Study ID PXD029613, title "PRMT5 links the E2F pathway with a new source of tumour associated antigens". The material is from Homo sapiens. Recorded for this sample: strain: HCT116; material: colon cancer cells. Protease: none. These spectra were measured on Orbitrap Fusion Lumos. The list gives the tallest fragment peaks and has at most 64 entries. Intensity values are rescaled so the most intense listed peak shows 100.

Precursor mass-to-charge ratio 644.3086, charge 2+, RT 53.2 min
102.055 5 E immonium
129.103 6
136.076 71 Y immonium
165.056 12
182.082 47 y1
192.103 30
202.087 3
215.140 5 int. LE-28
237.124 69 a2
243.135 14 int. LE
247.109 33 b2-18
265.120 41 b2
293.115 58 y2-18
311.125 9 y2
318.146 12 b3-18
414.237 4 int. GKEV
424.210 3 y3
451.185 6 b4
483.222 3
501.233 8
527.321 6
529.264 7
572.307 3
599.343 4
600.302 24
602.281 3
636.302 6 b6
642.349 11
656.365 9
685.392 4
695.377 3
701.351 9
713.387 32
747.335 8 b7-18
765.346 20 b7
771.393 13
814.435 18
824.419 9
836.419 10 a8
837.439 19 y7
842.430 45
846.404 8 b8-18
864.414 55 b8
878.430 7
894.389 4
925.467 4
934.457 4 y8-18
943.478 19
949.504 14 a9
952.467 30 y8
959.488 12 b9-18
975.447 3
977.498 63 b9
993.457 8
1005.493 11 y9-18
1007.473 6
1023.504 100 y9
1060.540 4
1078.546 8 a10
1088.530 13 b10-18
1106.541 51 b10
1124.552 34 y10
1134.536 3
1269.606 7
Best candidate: YTADGKEVLEY
Assignment confidence: very high
Molecular formula: C58H86N12O21; Mass error: -0.3 ppm; Source protein: Trafficking protein particle complex subunit 4 (TRAPPC4, Q9Y296); Species: Homo sapiens; Neutral mass: 1286.603 Da